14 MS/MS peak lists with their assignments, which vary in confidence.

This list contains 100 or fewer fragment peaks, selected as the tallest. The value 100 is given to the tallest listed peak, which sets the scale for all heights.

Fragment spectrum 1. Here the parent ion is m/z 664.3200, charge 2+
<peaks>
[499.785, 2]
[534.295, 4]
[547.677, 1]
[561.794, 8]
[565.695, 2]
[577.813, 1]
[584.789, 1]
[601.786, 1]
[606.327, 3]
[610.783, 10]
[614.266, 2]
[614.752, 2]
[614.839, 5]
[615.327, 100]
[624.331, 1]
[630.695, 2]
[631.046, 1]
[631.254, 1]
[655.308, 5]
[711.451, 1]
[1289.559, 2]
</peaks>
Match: not identified

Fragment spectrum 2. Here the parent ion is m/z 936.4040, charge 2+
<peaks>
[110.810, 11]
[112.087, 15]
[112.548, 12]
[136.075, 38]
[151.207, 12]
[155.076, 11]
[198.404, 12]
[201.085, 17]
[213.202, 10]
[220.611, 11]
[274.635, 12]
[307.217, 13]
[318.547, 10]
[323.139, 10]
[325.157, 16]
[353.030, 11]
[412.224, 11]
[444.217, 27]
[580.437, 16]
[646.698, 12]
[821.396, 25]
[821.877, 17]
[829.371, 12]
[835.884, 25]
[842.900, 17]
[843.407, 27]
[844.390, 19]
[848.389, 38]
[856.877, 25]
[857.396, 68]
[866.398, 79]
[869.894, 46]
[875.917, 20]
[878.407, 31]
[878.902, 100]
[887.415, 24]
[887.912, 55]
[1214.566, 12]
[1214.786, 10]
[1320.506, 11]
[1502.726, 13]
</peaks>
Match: none found

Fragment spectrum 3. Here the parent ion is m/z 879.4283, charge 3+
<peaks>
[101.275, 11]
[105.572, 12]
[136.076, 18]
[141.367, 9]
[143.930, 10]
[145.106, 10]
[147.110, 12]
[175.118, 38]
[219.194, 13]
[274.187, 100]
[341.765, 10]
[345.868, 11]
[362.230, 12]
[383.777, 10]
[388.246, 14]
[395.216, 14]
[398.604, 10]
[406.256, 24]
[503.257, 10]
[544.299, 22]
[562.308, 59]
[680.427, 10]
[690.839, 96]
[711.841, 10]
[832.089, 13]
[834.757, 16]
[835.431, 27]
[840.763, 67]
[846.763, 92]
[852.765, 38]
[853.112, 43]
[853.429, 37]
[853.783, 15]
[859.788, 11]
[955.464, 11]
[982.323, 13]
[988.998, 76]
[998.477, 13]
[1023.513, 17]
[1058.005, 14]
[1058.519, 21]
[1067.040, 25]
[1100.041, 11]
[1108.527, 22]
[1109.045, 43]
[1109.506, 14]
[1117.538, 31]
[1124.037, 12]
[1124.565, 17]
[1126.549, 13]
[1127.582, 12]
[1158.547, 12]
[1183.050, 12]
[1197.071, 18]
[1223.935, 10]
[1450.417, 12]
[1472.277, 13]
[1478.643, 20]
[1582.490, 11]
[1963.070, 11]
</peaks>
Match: (+304.21)-TSS(+79.97)PTAIVDYTTPERTEEVR
Reliability: probable, 90%
Not ruled out: nothing close
Fragment assignments: 274.187: y2 | 690.839: y11²⁺ | 846.763: precursor-H3PO4³⁺ | 988.998: y17²⁺ | 562.308: b3-H3PO4 | 175.118: y1 | 1117.538: b17²⁺ | 1067.040: y19-H3PO4²⁺ | 406.256: b1 | 1108.527: b17-H2O²⁺ | 136.076: imm(Y) | 1023.513: y18-H3PO4²⁺ | 395.216: y6²⁺ | 998.477: y8-NH3

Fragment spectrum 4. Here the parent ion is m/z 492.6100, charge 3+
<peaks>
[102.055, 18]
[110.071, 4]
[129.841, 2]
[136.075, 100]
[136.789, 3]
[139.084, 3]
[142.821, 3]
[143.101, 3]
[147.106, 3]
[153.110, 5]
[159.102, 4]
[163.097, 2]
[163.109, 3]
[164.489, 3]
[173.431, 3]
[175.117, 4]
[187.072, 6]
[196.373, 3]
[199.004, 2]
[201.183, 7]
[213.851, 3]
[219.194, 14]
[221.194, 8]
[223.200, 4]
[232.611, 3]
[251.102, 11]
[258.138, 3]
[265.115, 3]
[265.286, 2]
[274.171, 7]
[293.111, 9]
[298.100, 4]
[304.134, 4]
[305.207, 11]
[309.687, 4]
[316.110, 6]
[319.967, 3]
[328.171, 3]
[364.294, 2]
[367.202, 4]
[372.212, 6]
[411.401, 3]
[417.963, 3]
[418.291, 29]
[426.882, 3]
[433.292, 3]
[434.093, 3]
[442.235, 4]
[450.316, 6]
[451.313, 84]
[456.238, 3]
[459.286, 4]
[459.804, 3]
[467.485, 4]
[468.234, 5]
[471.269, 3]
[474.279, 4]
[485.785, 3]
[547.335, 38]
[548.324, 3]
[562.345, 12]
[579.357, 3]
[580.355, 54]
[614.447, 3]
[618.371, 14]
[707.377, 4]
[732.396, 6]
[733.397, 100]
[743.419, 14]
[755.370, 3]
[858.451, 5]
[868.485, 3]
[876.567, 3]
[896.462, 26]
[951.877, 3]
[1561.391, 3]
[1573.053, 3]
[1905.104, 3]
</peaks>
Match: (+304.21)-LDAEYEK(+304.21)
Reliability: possible, 40%
Not ruled out: nothing close
Fragment assignments: 733.397: b4 | 136.075: imm(Y) | 451.313: y1 | 580.355: y2 | 418.291: b1 | 896.462: b5 | 102.055: imm(E) | 743.419: y3 | 562.345: y2-H2O | 305.207: tag ion | 293.111: EY internal | 372.212: y3²⁺ | 316.110: DAE internal | 298.100: DAE-H2O internal | 265.115: EY-CO internal

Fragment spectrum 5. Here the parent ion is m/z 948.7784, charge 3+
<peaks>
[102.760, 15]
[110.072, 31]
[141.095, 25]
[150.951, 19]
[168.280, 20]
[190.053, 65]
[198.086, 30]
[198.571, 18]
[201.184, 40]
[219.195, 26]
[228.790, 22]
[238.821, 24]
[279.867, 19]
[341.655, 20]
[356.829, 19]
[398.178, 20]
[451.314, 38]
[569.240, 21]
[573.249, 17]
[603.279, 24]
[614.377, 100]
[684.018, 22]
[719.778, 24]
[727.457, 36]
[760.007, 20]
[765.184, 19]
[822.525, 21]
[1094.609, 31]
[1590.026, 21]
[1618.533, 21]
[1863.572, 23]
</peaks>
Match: (+42.01)-M(+15.99)NT(+79.97)PEFEK(+304.21)ESDYGFIYK(+304.21)
Reliability: likely, 75%
Not ruled out: (+42.01)-M(+15.99)NTPEFEK(+304.21)ES(+79.97)DYGFIYK(+304.21) - unlikely, 10%
The doubt is over which residue is modified.
Fragment assignments (best match): 614.377: y2 | 190.053: b1 | 451.314: y1 | 727.457: y3 | 1094.609: y6

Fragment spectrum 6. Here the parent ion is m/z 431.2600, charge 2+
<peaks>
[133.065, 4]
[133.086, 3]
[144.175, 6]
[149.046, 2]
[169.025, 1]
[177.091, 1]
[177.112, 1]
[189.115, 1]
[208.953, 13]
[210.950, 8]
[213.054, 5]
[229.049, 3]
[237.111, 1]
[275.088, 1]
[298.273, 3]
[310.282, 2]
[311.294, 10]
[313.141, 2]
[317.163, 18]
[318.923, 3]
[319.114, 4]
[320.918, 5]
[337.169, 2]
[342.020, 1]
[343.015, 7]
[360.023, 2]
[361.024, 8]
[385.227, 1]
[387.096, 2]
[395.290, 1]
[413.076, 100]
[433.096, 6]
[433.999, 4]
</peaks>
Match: unknown

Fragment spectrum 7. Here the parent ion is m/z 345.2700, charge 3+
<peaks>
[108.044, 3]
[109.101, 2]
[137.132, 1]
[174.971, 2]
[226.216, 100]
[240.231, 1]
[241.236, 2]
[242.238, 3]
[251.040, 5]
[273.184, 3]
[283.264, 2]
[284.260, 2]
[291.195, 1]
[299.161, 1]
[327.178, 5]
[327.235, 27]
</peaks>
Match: no reliable match

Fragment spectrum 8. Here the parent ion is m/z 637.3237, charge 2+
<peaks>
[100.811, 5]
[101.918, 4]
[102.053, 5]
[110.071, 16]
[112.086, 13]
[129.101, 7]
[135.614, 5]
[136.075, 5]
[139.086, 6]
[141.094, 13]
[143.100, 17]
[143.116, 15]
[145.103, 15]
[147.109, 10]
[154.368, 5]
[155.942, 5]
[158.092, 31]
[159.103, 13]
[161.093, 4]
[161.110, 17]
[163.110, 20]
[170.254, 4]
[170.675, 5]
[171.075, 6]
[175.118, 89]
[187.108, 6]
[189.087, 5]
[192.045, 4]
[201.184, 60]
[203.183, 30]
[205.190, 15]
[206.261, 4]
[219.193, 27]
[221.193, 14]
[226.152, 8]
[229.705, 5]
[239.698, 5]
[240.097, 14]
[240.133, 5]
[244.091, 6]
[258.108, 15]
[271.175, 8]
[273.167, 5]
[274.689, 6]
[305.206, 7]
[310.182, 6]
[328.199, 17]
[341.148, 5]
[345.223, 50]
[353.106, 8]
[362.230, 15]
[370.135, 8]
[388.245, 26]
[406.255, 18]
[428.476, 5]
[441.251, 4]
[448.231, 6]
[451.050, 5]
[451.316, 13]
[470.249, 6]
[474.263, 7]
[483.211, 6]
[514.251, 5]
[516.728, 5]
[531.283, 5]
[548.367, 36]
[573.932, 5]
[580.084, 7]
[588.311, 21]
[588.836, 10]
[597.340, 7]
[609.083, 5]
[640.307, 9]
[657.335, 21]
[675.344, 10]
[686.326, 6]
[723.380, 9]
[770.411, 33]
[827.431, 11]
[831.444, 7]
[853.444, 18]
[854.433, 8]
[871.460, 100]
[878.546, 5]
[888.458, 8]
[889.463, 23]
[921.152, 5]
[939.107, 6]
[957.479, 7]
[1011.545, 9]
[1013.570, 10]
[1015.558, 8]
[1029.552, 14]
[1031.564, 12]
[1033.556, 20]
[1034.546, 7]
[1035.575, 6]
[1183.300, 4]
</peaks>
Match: (+304.21)-TLS(+79.97)GGEGLR
Reliability: confident, 98%
Not ruled out: nothing close
Fragment assignments: 175.118: y1 | 345.223: y3 | 770.411: y8-H3PO4 | 158.092: y1-NH3 | 588.311: y6 | 657.335: y7-H3PO4 | 406.255: b1 | 328.199: y3-NH3 | 112.086: imm(R-NH3) | 271.175: y2-NH3 | 888.458: b7-H3PO4 | 831.444: b6-H3PO4 | 474.263: y4 | 244.091: GGE internal | 686.326: b3 | 102.053: imm(E) | 514.251: y5-NH3 | 531.283: y5

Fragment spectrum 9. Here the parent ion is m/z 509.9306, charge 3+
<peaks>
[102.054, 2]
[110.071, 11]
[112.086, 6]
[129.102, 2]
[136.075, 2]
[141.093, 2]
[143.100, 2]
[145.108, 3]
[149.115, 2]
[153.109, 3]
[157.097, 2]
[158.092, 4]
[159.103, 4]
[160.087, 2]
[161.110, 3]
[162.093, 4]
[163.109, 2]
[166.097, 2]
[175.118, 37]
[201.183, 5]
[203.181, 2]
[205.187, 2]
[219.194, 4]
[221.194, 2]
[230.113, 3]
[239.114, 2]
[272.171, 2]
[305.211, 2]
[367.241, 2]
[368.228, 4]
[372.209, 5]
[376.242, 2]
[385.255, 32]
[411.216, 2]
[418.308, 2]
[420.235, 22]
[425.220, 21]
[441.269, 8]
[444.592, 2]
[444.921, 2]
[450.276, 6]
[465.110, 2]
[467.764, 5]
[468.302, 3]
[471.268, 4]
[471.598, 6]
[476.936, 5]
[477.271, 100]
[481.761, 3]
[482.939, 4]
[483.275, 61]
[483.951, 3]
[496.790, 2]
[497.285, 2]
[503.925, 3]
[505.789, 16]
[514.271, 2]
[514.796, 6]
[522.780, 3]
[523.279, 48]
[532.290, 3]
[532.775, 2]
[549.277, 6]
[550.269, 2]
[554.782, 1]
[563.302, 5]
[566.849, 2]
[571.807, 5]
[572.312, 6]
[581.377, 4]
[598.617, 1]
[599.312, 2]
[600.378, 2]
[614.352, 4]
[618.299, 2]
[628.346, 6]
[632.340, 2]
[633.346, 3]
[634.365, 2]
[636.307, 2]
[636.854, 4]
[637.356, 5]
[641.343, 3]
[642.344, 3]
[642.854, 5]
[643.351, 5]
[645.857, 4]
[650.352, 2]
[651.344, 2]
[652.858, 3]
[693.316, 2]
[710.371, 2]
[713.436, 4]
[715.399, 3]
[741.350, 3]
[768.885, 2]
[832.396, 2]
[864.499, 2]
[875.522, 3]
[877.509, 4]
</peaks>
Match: (+304.21)-DESGRLT(+79.97)PLR
Reliability: probable, 95%
Not ruled out: nothing close
Fragment assignments: 477.271: precursor-H3PO4³⁺ | 523.279: b7-H3PO4²⁺ | 175.118: y1 | 385.255: y3 | 420.235: b1 | 425.220: b5²⁺ | 505.789: y9-H3PO4²⁺ | 441.269: y8-H3PO4²⁺ | 549.277: b2 | 628.346: b9-H3PO4²⁺ | 112.086: imm(R-NH3) | 572.312: b8-H3PO4²⁺ isotope | 571.807: b8-H3PO4²⁺ | 158.092: y1-NH3 | 581.377: y5-H3PO4 | 368.228: y3-NH3 | 468.302: y4-H3PO4 | 481.761: b6²⁺ | 503.925: precursor-H2O³⁺ | 832.396: b5-NH3 | 618.299: b3-H2O | 305.211: tag ion | 367.241: y3-H2O | 102.054: imm(E) | 636.307: b3 | 554.782: y9²⁺

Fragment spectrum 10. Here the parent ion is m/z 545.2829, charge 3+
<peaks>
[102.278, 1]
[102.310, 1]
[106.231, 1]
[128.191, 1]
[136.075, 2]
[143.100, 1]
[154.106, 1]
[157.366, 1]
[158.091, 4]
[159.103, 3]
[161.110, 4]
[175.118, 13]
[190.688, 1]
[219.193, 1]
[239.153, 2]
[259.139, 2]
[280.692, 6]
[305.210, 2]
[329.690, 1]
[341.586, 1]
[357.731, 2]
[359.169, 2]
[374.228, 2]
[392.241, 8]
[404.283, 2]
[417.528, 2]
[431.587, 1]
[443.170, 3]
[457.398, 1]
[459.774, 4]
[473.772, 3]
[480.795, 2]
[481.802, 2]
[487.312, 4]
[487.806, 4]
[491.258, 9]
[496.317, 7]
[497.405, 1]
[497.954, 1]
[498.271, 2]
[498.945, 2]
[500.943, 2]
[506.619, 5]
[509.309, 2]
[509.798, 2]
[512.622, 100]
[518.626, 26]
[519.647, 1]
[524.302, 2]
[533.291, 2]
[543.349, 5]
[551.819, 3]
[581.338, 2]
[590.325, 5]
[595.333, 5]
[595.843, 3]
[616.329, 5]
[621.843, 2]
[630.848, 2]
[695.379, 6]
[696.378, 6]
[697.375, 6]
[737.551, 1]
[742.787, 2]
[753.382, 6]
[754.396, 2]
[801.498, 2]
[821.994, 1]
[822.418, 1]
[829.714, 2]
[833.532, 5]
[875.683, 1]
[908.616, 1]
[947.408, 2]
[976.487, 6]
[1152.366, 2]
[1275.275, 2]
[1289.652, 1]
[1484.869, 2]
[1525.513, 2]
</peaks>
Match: (+304.21)-VRPGS(+79.97)YVGSATR
Reliability: confident, 99%
Not ruled out: nothing close
Fragment assignments: 512.622: precursor-H3PO4³⁺ | 175.118: y1 | 491.258: y5 | 392.241: b5-H3PO4²⁺ | 280.692: b2²⁺ | 753.382: y7 | 976.487: y10-H3PO4 | 543.349: b2-NH3 | 590.325: y6 | 595.333: b9-H3PO4²⁺ | 158.091: y1-NH3 | 551.819: b8-H3PO4²⁺ | 473.772: b6-H3PO4²⁺ | 357.731: b4²⁺ | 136.075: imm(Y) | 404.283: b1 | 630.848: b10-H3PO4²⁺ | 259.139: y2-NH3 | 305.210: tag ion | 822.418: y8-H3PO4

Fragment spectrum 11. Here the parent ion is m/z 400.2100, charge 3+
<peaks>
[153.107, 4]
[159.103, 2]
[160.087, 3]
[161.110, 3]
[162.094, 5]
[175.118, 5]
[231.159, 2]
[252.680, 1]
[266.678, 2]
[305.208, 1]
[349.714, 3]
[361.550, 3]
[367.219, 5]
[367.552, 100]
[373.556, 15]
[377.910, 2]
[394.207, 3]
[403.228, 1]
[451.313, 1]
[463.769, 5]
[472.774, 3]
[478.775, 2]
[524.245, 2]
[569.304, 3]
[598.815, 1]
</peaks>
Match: no peptide assigned

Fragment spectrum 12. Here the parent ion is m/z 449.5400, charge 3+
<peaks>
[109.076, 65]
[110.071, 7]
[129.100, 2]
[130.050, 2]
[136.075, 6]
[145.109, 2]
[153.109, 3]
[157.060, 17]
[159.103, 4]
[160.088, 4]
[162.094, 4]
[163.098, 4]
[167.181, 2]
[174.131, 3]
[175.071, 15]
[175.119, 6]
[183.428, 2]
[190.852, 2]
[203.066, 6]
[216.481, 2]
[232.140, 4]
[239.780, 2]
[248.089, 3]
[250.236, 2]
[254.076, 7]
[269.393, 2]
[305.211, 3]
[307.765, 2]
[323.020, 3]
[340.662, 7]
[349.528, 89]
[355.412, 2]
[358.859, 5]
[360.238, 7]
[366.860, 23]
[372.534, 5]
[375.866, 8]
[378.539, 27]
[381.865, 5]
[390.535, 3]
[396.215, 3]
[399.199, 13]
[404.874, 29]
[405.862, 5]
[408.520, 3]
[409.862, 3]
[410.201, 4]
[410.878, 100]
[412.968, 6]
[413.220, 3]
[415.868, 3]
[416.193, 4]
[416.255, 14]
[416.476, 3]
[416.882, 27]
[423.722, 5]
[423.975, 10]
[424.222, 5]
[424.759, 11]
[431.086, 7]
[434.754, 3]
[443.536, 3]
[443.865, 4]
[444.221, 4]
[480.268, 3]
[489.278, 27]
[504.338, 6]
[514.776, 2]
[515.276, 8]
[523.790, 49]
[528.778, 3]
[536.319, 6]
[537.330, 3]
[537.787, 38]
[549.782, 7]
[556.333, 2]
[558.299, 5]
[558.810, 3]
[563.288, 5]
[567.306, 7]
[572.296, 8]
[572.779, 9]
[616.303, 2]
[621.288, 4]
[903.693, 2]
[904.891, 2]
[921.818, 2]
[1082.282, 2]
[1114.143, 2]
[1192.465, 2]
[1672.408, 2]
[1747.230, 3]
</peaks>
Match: no reliable match

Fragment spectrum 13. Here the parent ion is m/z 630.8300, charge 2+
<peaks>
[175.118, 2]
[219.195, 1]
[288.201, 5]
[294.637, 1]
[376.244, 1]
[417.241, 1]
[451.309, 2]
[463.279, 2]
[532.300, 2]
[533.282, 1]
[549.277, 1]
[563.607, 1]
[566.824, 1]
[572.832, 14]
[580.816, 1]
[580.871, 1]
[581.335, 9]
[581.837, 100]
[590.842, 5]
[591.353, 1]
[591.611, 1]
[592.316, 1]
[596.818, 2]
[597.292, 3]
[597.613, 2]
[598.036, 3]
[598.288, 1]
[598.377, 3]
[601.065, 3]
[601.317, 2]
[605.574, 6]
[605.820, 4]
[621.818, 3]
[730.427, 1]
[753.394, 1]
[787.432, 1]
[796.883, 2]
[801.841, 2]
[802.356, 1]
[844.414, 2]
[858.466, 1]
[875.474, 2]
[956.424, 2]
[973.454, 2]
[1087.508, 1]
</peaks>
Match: (+304.21)-ASS(+79.97)TLELR
Reliability: possible, 55%
Not ruled out: (+304.21)-ASST(+79.97)LELR - unlikely, 20%
The doubt is over which residue is modified.
Fragment assignments (best match): 581.837: precursor-H3PO4²⁺ | 288.201: y2 | 621.818: precursor-H2O²⁺ | 463.279: b2 | 175.118: y1 | 875.474: b6-H3PO4 | 532.300: b3-H3PO4 | 973.454: b6 | 844.414: b5 | 787.432: y7-H3PO4 | 376.244: b1 | 417.241: y3

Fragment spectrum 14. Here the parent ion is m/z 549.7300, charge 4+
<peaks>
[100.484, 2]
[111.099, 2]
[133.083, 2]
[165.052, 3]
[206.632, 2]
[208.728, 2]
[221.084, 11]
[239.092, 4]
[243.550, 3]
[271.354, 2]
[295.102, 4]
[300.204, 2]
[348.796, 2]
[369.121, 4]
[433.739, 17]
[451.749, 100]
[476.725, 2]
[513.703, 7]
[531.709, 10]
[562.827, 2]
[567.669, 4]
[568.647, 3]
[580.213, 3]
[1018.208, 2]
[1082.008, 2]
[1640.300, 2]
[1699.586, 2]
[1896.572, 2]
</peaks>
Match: not identified

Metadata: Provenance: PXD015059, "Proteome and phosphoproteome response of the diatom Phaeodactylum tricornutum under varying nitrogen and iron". Biological source: Phaeodactylum tricornutum. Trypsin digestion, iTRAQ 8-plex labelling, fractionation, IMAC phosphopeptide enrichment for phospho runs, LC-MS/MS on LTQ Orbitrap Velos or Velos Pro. Proteins were digested with trypsin. The data come from LTQ Orbitrap Velos.